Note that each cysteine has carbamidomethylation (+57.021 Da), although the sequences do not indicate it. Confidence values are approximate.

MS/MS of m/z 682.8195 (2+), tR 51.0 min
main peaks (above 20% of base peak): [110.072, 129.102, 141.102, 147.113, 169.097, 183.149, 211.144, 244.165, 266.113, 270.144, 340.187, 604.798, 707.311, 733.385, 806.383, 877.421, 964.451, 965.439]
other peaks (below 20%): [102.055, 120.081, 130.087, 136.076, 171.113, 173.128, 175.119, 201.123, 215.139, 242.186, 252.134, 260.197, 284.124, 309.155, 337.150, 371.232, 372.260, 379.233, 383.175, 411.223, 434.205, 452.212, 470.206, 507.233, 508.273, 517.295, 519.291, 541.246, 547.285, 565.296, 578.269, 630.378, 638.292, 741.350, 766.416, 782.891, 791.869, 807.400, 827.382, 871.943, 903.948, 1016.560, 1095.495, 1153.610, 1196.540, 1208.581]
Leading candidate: (+26.02)-AATMSAVEAATCR [0.85]; something unlisted [0.15]
Calculated monoisotopic mass: 1363.6224 Da
Mass error: +1.5 ppm
Explained intensity: 31%
Protein: Pyrroline-5-carboxylate reductase 3 (Pycr3, Q9DCC4)
Ion assignments: imm. E 102.055, a2 141.102, b2 169.097, y1 175.119, b3-H2O 252.134, b3 270.144, b4-H2O 383.175, b5-H2O 470.206, y4 507.233, b6-H2O 541.246, y5 578.269, y6 707.311, y7 806.383, y8 877.421, y9 964.451, y10 1095.495, y11 1196.540

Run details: The sample originates from Mus musculus. Sample details: strain: C57BL/6; material: jejunum enterocytes. Proteins were digested with trypsin. These are HCD spectra.